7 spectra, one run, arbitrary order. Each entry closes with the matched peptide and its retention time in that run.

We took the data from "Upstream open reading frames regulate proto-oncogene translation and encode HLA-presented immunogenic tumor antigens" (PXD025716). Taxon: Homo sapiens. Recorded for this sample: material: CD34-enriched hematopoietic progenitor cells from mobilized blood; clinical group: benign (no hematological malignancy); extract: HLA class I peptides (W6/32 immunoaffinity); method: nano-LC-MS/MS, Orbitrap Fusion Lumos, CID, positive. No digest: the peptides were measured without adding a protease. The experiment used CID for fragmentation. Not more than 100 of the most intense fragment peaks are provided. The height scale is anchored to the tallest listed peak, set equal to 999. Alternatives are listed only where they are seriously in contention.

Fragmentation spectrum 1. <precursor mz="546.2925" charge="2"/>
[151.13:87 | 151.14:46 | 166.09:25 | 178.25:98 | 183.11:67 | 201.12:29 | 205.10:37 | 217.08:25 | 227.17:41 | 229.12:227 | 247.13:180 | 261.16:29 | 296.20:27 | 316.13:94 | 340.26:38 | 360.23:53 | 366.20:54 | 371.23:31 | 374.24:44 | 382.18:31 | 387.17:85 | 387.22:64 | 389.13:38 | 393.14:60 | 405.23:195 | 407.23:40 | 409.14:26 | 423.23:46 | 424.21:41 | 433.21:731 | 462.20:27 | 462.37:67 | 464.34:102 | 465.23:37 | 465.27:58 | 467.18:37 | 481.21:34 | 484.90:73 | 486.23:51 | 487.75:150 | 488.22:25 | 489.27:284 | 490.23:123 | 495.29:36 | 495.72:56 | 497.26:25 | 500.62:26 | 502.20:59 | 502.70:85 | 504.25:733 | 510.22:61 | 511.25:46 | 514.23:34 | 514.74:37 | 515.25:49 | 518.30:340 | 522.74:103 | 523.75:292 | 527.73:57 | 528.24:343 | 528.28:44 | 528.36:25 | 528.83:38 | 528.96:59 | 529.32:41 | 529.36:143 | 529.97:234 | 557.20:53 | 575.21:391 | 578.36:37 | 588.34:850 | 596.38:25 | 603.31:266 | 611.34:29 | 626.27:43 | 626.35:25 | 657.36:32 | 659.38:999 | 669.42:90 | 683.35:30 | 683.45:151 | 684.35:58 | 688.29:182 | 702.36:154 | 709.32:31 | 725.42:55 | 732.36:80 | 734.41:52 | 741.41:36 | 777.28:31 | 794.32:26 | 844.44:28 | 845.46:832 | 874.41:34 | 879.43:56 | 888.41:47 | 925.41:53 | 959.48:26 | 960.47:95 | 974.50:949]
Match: VLFEVAWEV (0.99)
Ions assigned: 229.12 = y2-H2O+, 247.13 = y2+, 261.16 = int LF, 316.13 = int WE, 360.23 = b3+, 387.17 = int AWE, 433.21 = y3+, 486.23 = y4-H2O+, 489.27 = b4+, 504.25 = y4+, 588.34 = b5+, 603.31 = y5+, 659.38 = b6+, 732.36 = y6+, 845.46 = b7+, 879.43 = y7+, 974.50 = b8+
Retention time: 94.5 min

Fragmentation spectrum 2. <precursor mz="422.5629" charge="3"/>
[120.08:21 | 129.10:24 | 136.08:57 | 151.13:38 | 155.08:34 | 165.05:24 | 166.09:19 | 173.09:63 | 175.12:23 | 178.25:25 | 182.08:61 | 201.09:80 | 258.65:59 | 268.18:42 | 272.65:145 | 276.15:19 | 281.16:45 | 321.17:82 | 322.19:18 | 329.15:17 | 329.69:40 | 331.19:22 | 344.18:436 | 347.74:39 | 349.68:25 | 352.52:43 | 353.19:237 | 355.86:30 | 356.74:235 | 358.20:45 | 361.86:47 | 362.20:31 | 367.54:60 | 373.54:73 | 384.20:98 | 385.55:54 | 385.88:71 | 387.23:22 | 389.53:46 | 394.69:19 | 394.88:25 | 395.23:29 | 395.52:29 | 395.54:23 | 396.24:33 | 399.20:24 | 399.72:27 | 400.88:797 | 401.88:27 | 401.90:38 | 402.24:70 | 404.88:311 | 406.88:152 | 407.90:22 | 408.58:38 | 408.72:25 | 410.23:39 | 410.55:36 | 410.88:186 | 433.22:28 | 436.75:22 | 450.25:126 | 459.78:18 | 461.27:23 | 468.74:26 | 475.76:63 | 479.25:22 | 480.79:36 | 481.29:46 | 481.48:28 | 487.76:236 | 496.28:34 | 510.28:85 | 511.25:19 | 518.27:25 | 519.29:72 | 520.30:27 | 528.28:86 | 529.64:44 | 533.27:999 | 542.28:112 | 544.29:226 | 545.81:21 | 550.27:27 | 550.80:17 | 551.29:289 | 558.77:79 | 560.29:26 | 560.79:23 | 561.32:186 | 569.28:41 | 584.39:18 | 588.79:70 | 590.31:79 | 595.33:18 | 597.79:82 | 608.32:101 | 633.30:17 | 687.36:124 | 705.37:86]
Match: KRFEPGTQRF (0.90) or RKFEPGTQRF (0.10)
Ions assigned (best match): 120.08 = imm F, 166.09 = y1+, 268.18 = b2-NH3+, 272.65 = b4-NH3++, 276.15 = y4++, 281.16 = b4++, 321.17 = b5-NH3++, 322.19 = y2+, 329.69 = b5++, 344.18 = y6-H2O++, 349.68 = b6-NH3++, 353.19 = y6++, 358.20 = b6++, 399.72 = b7-H2O++, 408.72 = b7++, 433.22 = y3-NH3+, 450.25 = y3+, 544.29 = b4-NH3+, 550.80 = b9++, 560.29 = y9-H2O++, 561.32 = b4+, 590.31 = y5-H2O+, 608.32 = y5+, 687.36 = y6-H2O+, 705.37 = y6+
Retention time: 20.7 min

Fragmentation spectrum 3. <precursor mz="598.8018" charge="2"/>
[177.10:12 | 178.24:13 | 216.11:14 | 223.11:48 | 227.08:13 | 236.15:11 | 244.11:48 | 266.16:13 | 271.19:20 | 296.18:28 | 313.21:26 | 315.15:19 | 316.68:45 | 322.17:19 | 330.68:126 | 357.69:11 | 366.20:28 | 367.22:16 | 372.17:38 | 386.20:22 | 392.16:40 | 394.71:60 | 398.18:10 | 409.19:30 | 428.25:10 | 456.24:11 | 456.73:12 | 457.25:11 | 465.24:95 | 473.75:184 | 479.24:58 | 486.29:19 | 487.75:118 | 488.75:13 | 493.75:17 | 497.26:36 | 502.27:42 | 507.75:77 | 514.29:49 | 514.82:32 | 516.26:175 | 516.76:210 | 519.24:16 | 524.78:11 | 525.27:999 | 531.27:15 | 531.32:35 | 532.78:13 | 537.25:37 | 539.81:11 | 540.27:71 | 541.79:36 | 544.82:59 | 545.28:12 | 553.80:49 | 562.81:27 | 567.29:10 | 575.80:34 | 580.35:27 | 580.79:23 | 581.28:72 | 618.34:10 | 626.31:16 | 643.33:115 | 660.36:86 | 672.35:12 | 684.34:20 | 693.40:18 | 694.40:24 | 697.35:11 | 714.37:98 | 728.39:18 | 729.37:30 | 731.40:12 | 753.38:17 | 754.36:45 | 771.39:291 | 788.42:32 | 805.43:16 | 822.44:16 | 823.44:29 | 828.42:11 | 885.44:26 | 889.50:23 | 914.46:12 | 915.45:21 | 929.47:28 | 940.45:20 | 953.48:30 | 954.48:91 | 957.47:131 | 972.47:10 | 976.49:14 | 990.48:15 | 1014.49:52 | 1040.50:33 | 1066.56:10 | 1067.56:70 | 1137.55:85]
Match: RRAFEAGWGF (0.99)
Ions assigned: 223.11 = y2+, 296.18 = b2-NH3+, 313.21 = b2+, 315.15 = int AGW, 322.17 = b5-NH3++, 330.68 = b5++, 357.69 = b6-NH3++, 366.20 = b6++, 367.22 = b3-NH3+, 372.17 = int AGWG, 386.20 = b7-NH3++, 394.71 = b7++, 409.19 = y3+, 479.24 = b8-NH3++, 487.75 = b8++, 507.75 = b9-NH3++, 514.29 = b4-NH3+, 516.26 = b9++, 531.32 = b4+, 537.25 = y5+, 643.33 = b5-NH3+, 660.36 = b5+, 714.37 = b6-NH3+, 731.40 = b6+, 771.39 = b7-NH3+, 788.42 = b7+, 957.47 = b8-NH3+, 1014.49 = b9-NH3+, 1040.50 = y9+
Retention time: 49.9 min

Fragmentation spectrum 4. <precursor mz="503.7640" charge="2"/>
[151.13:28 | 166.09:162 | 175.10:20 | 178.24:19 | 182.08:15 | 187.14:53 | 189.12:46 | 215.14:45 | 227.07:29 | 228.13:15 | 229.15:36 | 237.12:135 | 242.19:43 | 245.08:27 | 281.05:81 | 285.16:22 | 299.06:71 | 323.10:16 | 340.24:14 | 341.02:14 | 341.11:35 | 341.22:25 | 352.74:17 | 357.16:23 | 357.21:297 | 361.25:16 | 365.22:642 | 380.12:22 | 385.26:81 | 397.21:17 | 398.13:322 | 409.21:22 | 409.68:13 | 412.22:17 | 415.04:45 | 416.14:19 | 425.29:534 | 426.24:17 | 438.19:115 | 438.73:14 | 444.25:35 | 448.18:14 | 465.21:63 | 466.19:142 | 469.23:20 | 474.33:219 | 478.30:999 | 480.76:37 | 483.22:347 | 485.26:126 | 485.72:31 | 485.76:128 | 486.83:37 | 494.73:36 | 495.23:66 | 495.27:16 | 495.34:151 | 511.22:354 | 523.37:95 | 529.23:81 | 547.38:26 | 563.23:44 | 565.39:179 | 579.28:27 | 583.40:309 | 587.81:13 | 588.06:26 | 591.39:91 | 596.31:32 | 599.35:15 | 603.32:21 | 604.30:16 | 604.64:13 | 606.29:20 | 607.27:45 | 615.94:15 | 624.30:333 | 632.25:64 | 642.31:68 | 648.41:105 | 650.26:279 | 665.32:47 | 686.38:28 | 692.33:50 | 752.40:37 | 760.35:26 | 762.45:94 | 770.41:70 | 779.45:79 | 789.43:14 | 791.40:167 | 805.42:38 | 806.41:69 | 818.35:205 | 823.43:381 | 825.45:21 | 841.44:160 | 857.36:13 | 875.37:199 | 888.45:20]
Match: EDNGIIKAF (0.99)
Ions assigned: 166.09 = y1+, 227.07 = b2-H2O+, 237.12 = y2+, 242.19 = int IK, 245.08 = b2+, 285.16 = int NGI, 341.11 = b3-H2O+, 365.22 = y3+, 398.13 = b4-H2O+, 412.22 = b8-H2O++, 416.14 = b4+, 478.30 = y4+, 511.22 = b5-H2O+, 529.23 = b5+, 591.39 = y5+, 624.30 = b6-H2O+, 642.31 = b6+, 648.41 = y6+, 752.40 = b7-H2O+, 762.45 = y7+, 770.41 = b7+, 823.43 = b8-H2O+, 841.44 = b8+
Retention time: 50.5 min

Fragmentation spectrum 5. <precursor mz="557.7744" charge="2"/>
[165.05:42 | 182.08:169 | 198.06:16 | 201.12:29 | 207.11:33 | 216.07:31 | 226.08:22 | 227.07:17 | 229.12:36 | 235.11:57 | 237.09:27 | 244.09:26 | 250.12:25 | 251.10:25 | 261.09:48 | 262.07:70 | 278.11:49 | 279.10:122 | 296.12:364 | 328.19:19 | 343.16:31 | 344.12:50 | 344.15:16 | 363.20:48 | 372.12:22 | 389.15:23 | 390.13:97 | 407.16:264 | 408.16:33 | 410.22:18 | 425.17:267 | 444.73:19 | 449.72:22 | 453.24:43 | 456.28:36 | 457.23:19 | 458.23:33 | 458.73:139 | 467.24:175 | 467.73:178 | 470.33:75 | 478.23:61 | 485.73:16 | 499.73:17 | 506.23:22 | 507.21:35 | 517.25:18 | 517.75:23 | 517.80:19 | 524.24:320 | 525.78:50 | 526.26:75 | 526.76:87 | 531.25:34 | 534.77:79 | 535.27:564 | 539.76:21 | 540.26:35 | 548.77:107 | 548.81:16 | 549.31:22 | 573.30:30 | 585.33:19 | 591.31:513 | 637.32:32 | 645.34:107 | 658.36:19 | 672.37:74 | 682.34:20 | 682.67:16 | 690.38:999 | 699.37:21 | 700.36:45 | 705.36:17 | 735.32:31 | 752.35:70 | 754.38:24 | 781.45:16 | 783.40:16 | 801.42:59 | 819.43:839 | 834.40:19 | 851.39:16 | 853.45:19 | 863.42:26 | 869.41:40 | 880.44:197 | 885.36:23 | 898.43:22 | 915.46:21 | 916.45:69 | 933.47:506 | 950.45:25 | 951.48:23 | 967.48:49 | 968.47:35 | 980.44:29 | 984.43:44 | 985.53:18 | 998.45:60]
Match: FSKDIVENY (0.99)
Ions assigned: 182.08 = y1+, 201.12 = int DI-CO, 207.11 = a2+, 226.08 = int EN-H2O, 229.12 = int DI, 235.11 = b2+, 244.09 = int EN, 278.11 = y2-H2O+, 279.10 = y2-NH3+, 296.12 = y2+, 328.19 = int DIV, 343.16 = int VEN, 363.20 = b3+, 407.16 = y3-H2O+, 410.22 = b7++, 425.17 = y3+, 456.28 = int KDIV, 457.23 = int DIVE, 458.23 = b8-H2O++, 458.73 = b8-NH3++, 467.24 = b8++, 478.23 = b4+, 506.23 = y4-H2O+, 507.21 = y4-NH3+, 524.24 = y4+, 548.77 = parent-H2O++, 573.30 = b5-H2O+, 591.31 = b5+, 637.32 = y5+, 672.37 = b6-H2O+, 690.38 = b6+, 735.32 = y6-NH3+, 752.35 = y6+, 801.42 = b7-H2O+, 819.43 = b7+, 863.42 = y7-NH3+, 880.44 = y7+, 915.46 = b8-H2O+, 916.45 = b8-NH3+, 933.47 = b8+, 950.45 = y8-NH3+, 967.48 = y8+
Retention time: 42.8 min

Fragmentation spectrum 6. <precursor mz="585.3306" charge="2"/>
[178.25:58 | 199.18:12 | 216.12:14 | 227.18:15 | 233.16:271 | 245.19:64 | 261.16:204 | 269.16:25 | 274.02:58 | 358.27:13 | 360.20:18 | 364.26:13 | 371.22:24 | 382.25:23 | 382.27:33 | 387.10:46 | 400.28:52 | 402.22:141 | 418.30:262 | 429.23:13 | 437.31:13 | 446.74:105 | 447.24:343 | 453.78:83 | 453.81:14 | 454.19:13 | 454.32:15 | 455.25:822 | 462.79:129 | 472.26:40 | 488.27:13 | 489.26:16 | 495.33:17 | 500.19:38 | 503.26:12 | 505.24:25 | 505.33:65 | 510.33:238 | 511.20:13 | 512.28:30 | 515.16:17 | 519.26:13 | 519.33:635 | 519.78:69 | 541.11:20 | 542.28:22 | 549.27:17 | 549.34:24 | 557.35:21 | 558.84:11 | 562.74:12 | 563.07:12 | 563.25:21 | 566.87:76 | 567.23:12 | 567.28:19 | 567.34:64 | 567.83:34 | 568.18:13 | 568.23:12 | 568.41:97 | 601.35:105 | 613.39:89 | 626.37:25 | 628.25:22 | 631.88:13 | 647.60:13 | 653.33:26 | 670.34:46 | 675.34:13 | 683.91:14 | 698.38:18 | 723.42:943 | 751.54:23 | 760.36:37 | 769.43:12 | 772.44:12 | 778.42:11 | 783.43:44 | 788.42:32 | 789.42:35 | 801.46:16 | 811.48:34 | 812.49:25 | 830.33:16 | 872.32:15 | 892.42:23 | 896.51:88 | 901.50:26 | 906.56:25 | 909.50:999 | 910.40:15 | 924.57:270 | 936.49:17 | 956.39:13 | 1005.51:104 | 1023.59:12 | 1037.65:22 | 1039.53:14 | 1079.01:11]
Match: FIWPMLIHI (0.99)
Ions assigned: 199.18 = int LI-CO, 227.18 = int LI, 233.16 = a2+, 261.16 = b2+, 269.16 = y2+, 382.25 = y3+, 429.23 = b3-H2O+, 447.24 = b3+, 455.25 = y7++, 495.33 = y4+, 519.78 = b8++, 626.37 = y5+, 675.34 = b5+, 723.42 = y6+, 788.42 = b6+, 901.50 = b7+, 909.50 = y7+
Probably mixed in: MRLSLPLLLL (2+), giving 245.19 = y2+, 358.27 = y3+, 568.41 = y5+, 601.35 = b5+, 924.57 = b8+, 1037.65 = b9+
Retention time: 96.9 min

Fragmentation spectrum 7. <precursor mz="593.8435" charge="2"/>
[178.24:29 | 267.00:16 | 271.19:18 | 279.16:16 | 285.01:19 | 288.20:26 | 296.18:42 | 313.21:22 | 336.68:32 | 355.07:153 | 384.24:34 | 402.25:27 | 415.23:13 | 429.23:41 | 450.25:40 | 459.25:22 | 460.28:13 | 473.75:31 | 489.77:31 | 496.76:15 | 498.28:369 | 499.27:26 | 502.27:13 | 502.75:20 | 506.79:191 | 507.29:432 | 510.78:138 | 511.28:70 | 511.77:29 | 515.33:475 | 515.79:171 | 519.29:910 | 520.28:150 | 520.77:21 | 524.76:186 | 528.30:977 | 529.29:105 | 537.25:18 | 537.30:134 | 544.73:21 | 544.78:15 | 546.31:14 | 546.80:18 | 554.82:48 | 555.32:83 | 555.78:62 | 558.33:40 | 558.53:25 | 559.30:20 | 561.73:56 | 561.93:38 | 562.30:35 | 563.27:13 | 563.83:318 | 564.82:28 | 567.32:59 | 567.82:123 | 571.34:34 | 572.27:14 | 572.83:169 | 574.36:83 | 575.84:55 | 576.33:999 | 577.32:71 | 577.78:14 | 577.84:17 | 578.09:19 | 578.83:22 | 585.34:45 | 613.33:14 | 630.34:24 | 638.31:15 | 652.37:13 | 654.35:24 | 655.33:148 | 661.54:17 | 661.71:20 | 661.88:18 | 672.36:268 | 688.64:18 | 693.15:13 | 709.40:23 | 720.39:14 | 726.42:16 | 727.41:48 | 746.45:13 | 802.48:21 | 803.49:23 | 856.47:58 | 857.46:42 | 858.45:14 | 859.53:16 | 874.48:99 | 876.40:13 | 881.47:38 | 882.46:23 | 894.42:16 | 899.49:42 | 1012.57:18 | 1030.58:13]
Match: RRFPDLNRL (0.99)
Ions assigned: 288.20 = y2+, 296.18 = b2-NH3+, 313.21 = b2+, 336.68 = b5++, 384.24 = y3-H2O+, 402.25 = y3+, 429.23 = y7-NH3++, 450.25 = b7++, 460.28 = b3+, 506.79 = y8-H2O++, 515.33 = y4+, 515.79 = y8++, 519.29 = b8-H2O++, 528.30 = b8++, 585.34 = parent-NH3++, 613.33 = y5-NH3+, 654.35 = b5-H2O+, 655.33 = b5-NH3+, 672.36 = b5+, 709.40 = y6-H2O+, 727.41 = y6+, 856.47 = y7-H2O+, 857.46 = y7-NH3+, 874.48 = y7+, 881.47 = b7-H2O+, 882.46 = b7-NH3+, 899.49 = b7+, 1012.57 = y8-H2O+, 1030.58 = y8+
Retention time: 35.0 min